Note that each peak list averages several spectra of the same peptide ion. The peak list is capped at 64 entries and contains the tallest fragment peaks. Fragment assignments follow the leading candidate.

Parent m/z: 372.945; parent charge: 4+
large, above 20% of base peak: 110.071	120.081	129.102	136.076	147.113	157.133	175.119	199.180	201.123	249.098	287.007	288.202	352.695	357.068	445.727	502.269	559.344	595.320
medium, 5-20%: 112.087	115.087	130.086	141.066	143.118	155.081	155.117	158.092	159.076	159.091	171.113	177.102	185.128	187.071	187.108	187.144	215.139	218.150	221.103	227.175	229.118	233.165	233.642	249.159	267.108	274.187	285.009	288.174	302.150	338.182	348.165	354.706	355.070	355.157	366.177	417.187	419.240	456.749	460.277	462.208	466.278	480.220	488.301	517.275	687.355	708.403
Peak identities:
mz,ion
147.113,y_1 +K
466.278,y_3 +YR
233.642,y_3++
595.320,y_4 +E
708.403,y_5 +L
354.706,y_5++
456.749,y_7++ +GF
267.108,b_2 +EH
366.177,b_3 +V
480.220,b_4 +N
129.102,y_1-H2O
130.086,y_1-NH3
249.098,b_2-H2O
348.165,b_3-H2O
462.208,b_4-H2O
338.182,a_3
302.150,int(PGF)
110.071,immonium H
112.087,immonium R-NH3
120.081,immonium F
136.076,immonium Y
Proposed peptides: {"EHVNPGFLEYRK": 0.99}
Chemical formula: C68H101N19O19
Cleavages seen: 8 of 11
Species: Escherichia coli
Order not fixed by the main ion series: E1-H2, G6-F7, Y10-R11

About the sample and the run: Species of origin: Escherichia coli. Peptide fragmentation: HCD.